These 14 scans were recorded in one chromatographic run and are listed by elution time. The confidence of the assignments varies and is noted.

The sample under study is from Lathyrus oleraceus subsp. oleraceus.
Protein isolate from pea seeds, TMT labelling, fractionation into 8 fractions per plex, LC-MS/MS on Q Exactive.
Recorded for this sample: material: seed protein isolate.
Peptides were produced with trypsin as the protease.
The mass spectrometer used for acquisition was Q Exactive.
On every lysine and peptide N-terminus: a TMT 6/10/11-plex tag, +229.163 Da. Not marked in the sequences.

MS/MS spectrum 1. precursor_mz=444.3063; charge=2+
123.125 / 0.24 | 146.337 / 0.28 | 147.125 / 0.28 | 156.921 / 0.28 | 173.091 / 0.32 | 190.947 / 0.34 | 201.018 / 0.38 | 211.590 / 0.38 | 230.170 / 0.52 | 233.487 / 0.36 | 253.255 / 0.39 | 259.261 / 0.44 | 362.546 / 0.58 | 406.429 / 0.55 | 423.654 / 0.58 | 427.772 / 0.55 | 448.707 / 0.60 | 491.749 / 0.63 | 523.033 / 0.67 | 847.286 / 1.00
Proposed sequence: no reliable match

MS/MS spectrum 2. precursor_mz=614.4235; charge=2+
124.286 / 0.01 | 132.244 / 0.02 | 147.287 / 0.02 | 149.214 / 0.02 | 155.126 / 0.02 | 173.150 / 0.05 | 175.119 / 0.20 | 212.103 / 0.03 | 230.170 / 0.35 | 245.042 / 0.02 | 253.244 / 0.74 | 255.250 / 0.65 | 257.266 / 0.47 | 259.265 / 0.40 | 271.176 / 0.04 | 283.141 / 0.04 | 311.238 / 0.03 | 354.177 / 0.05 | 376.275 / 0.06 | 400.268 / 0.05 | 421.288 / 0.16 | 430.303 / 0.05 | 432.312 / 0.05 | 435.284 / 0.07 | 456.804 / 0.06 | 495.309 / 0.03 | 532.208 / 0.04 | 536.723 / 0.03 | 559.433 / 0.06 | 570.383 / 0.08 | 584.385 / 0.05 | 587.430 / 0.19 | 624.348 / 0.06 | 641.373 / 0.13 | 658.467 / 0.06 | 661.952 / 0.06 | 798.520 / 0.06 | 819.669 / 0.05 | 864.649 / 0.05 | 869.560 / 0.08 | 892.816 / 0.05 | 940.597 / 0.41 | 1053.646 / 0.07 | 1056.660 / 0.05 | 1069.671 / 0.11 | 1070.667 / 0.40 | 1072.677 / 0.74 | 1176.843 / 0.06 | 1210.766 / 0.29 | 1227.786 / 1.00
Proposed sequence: no peptide assigned

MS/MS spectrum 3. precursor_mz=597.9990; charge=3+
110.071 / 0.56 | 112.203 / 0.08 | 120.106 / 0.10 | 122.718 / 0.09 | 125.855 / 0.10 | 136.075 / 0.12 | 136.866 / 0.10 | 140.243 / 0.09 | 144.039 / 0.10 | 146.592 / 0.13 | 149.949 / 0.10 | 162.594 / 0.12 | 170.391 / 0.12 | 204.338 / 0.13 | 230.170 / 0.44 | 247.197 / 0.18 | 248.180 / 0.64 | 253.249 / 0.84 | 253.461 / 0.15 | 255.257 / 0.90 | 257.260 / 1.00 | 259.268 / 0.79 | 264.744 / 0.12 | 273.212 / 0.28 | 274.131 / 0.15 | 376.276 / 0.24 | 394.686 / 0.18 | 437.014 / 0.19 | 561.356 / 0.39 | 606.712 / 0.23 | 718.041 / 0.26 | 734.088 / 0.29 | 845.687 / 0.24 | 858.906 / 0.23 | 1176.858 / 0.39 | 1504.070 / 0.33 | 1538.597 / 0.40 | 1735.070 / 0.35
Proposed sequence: none found

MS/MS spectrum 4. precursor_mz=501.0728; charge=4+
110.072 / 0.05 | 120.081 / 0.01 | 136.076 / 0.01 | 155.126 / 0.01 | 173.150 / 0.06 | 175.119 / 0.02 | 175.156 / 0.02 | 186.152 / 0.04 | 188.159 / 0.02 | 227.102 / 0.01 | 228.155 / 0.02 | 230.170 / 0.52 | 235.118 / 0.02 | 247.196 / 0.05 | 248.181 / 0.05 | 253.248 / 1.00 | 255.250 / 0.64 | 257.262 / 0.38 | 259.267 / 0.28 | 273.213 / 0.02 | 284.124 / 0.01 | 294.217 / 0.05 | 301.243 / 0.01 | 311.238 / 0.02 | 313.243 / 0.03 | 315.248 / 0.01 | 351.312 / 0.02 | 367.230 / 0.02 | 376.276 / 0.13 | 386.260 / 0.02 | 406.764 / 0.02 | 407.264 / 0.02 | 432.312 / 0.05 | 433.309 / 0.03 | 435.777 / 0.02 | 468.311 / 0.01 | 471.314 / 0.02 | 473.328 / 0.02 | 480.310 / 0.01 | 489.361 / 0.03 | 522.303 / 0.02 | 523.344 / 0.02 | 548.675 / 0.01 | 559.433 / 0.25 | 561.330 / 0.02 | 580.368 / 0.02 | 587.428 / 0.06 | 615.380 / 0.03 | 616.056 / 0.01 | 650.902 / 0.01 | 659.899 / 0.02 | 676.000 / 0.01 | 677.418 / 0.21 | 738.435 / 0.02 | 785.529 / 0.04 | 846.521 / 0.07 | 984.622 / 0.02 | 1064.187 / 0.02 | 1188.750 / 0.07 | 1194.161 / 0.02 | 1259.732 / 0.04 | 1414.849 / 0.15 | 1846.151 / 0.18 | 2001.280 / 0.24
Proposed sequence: KPEGPKPGFK (prob. 0.98)
Annotation: Imm-F 120.081 | tag ion 230.170 | b1^2 294.217 | y1 376.276 | b3^2 407.264 | b4^2 435.777 | y2 523.344 | a1 559.433 | y3 580.368 | b1 587.428 | y4 677.418 | a3 785.529 | y7 1188.750 | y9 1414.849

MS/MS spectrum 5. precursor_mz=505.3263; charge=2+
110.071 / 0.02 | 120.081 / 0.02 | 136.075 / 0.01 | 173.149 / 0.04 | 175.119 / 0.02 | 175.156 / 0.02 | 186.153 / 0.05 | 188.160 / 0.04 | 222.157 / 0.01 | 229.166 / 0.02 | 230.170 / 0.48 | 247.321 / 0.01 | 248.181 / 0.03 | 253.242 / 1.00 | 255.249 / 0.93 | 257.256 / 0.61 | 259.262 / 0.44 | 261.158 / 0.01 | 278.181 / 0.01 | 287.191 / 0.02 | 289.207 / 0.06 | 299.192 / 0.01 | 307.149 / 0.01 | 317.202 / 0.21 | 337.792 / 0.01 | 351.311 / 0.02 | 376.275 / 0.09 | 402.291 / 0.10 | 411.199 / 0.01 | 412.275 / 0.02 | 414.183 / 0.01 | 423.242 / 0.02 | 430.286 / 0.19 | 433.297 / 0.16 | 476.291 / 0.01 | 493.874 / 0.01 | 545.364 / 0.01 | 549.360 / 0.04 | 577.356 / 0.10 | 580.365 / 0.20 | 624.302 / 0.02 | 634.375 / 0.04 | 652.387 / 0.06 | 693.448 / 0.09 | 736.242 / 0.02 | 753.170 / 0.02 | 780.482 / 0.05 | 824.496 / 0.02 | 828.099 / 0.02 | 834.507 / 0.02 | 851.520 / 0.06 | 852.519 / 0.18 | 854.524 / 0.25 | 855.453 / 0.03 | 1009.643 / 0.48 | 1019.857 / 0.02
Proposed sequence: no confident match

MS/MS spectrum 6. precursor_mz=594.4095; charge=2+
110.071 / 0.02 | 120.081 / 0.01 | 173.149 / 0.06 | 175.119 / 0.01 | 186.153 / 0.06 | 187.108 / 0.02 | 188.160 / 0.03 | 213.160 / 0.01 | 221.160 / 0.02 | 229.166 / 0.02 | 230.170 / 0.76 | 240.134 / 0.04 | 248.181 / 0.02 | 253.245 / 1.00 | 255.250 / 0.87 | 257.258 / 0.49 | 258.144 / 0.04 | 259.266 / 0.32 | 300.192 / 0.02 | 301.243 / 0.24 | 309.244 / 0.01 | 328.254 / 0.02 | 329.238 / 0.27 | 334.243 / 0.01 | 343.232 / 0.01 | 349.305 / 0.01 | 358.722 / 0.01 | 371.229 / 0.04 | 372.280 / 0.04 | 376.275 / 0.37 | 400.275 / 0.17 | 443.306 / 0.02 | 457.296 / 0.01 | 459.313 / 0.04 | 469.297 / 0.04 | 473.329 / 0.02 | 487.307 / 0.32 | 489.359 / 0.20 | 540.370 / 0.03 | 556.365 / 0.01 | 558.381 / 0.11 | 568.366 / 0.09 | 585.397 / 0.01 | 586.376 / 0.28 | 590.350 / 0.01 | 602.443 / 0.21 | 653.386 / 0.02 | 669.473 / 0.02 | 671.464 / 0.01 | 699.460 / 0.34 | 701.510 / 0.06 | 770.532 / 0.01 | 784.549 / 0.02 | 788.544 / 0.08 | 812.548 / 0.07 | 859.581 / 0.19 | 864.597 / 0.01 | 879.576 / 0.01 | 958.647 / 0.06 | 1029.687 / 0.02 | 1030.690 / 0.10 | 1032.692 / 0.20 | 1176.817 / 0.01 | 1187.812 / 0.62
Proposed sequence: GISVLLK (prob. 0.80) or none of these (prob. 0.20)
Annotation: tag ion 230.170 | internal ISV 300.192 | a2 372.280 | y1 376.275 | b2 400.275 | a3 459.313 | b3-H2O 469.297 | b3 487.307 | y2 489.359 | a4 558.381 | b4-H2O 568.366 | b4 586.376 | y3 602.443 | a5 671.464 | b5 699.460 | y4 701.510 | y5-H2O 770.532 | a6 784.549 | y5 788.544 | b6 812.548 | p 1187.812

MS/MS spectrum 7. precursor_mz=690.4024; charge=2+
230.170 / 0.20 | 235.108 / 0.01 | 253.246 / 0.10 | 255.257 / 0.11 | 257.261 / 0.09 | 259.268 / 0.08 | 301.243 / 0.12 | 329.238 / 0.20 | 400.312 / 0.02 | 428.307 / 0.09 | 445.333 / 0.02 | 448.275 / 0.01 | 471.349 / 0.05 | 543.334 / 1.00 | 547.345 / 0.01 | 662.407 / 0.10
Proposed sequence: unassigned

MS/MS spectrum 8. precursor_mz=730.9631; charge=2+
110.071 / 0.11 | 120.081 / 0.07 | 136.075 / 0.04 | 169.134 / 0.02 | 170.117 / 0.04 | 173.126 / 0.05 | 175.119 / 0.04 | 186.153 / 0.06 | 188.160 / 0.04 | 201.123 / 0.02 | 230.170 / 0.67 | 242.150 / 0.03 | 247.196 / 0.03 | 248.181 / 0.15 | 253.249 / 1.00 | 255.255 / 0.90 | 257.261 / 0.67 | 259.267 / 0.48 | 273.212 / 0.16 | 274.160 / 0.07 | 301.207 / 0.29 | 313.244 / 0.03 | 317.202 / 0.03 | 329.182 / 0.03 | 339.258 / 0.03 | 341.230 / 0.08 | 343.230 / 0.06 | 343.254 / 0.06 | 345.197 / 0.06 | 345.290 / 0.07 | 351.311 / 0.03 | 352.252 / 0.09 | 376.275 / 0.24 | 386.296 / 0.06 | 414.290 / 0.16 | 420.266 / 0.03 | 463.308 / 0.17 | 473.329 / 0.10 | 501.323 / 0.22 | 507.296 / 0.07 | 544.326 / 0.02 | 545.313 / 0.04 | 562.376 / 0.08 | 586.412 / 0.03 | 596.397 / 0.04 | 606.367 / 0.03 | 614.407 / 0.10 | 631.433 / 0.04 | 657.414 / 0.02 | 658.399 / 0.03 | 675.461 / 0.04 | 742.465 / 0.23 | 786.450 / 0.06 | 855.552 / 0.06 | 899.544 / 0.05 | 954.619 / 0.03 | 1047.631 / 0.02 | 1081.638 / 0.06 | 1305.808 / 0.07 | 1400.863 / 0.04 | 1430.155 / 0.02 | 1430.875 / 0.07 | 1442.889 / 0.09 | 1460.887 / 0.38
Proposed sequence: VQLSELVSK (prob. 0.55) or none of these (prob. 0.45)
Annotation: tag ion 230.170 | y1 376.275 | y2 463.308 | y3 562.376 | b4 657.414 | y4 675.461 | b5 786.450 | b6 899.544

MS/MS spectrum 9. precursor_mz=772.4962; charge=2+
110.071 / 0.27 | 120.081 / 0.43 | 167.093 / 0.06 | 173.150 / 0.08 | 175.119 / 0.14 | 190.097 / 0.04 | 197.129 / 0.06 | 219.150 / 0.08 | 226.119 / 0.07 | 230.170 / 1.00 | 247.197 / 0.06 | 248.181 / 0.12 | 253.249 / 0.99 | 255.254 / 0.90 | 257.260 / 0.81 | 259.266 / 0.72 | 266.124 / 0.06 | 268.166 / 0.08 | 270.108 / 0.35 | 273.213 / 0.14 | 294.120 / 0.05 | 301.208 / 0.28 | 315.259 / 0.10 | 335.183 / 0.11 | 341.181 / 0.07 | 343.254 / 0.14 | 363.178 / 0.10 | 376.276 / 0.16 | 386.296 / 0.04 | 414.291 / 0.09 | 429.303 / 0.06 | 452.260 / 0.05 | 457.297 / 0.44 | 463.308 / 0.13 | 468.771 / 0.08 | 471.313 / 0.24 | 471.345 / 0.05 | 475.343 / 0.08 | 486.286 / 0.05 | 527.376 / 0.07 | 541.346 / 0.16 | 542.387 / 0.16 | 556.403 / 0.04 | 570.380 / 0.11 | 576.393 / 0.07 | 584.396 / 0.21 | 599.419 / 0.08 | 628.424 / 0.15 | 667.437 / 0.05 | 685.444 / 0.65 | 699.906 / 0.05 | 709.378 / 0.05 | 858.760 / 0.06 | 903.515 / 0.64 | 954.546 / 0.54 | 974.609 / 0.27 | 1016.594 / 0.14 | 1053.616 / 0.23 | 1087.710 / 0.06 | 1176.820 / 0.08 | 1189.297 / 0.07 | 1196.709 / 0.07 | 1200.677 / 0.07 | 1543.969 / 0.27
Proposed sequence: INIPSTLISK (prob. 0.90)
Annotation: tag ion 230.170 | a1 315.259 | b1 343.254 | y1 376.276 | a2 429.303 | b2 457.297 | y2 463.308 | a3 542.387 | b3 570.380 | y3 576.393 | b4 667.437 | y7 974.609

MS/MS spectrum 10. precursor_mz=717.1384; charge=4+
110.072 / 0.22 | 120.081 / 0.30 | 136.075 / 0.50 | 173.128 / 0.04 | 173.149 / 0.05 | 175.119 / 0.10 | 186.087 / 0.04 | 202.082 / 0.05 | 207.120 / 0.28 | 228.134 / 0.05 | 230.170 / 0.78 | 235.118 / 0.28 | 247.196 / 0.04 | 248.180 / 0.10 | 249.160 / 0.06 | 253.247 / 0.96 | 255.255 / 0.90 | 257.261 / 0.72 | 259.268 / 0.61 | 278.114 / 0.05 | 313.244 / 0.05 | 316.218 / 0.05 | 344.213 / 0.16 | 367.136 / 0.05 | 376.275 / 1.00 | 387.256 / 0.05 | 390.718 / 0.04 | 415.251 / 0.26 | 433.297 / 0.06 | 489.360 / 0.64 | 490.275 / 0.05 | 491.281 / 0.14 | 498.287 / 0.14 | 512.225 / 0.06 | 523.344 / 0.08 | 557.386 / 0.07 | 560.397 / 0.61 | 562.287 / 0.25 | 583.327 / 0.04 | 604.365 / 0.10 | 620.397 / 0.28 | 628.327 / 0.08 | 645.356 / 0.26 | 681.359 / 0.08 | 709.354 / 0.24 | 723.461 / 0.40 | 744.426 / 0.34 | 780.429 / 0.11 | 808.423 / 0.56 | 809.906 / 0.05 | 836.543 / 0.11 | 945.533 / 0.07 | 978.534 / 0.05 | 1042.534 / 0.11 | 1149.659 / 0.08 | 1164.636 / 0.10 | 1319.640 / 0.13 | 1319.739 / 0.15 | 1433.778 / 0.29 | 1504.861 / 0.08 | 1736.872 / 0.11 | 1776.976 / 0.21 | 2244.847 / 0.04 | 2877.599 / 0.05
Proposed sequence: no peptide assigned

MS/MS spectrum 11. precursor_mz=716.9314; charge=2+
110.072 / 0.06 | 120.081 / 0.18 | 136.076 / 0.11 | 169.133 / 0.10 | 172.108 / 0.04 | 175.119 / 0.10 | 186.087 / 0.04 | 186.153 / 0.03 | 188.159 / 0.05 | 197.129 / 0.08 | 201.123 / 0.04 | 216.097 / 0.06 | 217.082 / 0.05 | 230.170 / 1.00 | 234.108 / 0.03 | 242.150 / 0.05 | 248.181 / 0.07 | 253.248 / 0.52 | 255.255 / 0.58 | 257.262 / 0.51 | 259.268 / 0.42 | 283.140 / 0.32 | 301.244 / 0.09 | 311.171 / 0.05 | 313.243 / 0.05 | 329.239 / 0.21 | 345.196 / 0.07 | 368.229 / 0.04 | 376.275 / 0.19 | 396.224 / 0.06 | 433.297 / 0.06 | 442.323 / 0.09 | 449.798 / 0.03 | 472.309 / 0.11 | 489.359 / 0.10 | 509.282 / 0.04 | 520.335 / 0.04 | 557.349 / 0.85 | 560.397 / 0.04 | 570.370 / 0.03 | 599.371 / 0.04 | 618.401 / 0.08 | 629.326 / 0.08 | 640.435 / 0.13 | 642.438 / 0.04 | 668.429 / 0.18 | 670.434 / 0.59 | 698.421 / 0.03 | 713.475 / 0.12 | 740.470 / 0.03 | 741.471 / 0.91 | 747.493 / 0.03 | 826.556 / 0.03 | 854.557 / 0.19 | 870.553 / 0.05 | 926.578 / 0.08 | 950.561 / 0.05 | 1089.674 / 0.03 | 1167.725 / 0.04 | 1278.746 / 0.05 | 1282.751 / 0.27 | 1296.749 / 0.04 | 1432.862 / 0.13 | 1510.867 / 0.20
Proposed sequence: unknown

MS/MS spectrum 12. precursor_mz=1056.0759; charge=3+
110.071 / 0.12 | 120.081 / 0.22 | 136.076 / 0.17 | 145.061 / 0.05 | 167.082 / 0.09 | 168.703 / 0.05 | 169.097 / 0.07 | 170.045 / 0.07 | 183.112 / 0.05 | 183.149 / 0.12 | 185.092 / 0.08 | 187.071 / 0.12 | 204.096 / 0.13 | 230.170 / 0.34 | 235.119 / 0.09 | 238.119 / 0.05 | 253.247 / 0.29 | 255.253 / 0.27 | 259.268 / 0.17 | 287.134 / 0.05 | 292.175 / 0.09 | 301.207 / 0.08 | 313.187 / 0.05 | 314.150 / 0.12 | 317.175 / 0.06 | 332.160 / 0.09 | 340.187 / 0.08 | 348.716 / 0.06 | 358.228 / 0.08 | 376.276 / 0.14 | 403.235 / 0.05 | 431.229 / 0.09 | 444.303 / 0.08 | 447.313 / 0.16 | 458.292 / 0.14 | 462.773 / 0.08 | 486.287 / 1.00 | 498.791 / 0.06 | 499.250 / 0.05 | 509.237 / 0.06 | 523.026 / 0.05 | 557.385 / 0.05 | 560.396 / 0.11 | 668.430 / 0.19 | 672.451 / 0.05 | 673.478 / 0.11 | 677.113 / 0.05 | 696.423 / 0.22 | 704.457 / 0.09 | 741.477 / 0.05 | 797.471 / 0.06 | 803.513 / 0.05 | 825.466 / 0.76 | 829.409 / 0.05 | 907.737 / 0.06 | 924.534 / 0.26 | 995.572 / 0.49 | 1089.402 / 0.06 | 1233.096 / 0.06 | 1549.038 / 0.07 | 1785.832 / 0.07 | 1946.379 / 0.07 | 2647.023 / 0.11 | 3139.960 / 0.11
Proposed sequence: unassigned

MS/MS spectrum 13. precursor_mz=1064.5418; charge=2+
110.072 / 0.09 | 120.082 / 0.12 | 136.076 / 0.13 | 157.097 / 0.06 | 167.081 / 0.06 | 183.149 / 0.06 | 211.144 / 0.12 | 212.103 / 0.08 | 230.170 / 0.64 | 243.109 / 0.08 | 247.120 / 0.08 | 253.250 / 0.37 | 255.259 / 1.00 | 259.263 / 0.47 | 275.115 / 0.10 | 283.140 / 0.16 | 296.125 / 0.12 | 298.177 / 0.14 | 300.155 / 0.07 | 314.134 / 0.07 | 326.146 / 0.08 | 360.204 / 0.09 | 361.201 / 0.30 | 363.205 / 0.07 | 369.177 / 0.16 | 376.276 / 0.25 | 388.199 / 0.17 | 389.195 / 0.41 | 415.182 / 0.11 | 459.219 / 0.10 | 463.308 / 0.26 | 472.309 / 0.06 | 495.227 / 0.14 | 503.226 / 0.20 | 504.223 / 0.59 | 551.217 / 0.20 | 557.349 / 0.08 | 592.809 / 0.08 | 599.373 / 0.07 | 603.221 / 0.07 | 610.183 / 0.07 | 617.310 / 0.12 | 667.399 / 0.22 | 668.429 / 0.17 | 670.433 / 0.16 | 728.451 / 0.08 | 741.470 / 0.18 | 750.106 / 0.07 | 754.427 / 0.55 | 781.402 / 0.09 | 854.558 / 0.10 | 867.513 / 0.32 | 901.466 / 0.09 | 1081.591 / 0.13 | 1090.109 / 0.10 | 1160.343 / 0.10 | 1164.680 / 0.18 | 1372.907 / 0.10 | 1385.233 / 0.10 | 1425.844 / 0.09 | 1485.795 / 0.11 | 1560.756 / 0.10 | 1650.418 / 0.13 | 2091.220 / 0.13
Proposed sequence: unknown

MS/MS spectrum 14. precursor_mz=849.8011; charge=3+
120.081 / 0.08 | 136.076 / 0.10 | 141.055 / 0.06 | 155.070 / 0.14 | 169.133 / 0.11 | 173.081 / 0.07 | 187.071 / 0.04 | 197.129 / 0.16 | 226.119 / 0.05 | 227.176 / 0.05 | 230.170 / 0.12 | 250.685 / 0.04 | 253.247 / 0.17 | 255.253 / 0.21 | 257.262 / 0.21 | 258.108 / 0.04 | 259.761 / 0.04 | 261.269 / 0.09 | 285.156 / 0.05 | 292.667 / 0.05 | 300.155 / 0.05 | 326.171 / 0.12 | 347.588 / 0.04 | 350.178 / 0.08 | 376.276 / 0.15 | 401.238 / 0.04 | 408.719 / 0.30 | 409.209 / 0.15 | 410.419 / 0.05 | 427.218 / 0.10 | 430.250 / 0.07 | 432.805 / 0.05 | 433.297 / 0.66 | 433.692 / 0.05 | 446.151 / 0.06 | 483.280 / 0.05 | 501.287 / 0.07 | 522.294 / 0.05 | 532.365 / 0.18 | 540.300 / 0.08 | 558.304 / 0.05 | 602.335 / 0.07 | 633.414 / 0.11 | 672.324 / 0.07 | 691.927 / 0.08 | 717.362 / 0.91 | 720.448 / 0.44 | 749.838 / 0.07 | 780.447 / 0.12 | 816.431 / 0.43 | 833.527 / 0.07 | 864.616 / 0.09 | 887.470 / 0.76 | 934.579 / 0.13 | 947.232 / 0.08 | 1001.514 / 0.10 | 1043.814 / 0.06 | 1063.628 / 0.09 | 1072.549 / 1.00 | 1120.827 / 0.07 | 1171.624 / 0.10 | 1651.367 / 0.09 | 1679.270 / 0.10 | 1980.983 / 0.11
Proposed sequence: no reliable match
Seems to contain ions of: AEATDVANAVLDGSDAILLGAETLIGLYPVETISTVGK, 5+, precursor 849.87. Ions: y1 376.276 | b2 430.250 | y2 433.297 | b3 501.287 | y3 532.365 | b4 602.335 | y4 633.414 | b5 717.362 | y5 720.448 | b6 816.431 | y6 833.527 | b7 887.470 | y7 934.579 | b8 1001.514 | b9 1072.549